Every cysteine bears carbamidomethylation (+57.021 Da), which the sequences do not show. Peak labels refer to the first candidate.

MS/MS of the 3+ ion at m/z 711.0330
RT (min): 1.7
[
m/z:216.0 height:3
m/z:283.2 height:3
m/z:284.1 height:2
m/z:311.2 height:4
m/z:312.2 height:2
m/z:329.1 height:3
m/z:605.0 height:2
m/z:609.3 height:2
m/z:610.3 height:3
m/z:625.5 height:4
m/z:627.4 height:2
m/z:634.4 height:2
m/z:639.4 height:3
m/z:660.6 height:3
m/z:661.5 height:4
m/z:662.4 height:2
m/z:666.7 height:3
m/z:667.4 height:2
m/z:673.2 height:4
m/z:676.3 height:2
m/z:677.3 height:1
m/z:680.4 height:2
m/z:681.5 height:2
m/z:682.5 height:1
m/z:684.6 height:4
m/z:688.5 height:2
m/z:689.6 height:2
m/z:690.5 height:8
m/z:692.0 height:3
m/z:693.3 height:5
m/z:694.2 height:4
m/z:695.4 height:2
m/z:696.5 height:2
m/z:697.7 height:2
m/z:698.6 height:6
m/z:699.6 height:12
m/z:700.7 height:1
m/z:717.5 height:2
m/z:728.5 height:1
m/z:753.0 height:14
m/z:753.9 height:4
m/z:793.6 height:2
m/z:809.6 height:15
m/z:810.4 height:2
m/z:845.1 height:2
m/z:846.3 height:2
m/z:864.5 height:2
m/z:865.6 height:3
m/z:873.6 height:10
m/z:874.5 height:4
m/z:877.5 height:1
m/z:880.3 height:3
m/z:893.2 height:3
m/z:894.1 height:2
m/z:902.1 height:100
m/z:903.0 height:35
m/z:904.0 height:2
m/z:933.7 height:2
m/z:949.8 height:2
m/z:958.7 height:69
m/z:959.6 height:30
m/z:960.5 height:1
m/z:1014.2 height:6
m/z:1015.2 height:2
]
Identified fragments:
y11(2+): 625.5
y14(2+) +ALA: 753.0
y15(2+) +L: 809.6
y16(2+) +Q: 873.6
y17(2+) +G: 902.1
y18(2+) +L: 958.7
b2 +NT: 216.0
b3 +L: 329.1
b6 +GQL: 627.4
b3-18: 311.2
b6-18: 609.3
b6-17: 610.3
Best match: NTLGQLALAFADAFNAQHTK [90%]
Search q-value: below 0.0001
Neutral mass: 2130.077 Da
Order not shown by the fragments: N1-T2, A7-A9, F10-K20

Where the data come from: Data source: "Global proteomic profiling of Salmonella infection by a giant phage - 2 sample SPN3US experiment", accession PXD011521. Protease: trypsin. Source instrument: LTQ Orbitrap Velos. Fragment masses are of low resolution, good to about 0.5 m/z.